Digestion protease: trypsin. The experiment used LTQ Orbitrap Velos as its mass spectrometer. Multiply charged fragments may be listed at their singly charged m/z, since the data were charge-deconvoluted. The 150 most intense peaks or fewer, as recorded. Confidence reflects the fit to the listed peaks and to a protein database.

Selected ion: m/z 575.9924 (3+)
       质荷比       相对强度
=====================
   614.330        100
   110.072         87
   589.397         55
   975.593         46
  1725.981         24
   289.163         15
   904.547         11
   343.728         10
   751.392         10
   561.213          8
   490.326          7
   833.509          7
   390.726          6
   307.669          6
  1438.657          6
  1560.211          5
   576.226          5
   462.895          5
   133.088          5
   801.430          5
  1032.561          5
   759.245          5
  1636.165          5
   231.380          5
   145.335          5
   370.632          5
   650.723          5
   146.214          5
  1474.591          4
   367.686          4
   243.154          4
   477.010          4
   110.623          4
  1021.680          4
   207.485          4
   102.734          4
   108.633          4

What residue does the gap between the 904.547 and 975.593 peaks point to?
Peak-to-peak difference 71.046; matches alanine (A), residue mass 71.037.

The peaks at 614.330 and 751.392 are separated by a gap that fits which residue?
Delta = 137.062; match: histidine (H) (residue mass 137.059).

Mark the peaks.
289.163,y3+
614.330,y6+
307.669,y6++
751.392,y7+
490.326,b2+
589.397,b3+
833.509,b5+
904.547,b6+
975.593,b7+
367.686,y7-NH3++
1725.981,precursor+
110.072,Imm-H

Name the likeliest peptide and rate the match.
[+229.1629]-FLVPFAAHPLDGGR
Assignment confidence: confident
Alternative assignments: none

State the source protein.
Transmembrane protein 132A (Tmem132a, Q922P8), residues 545 to 558.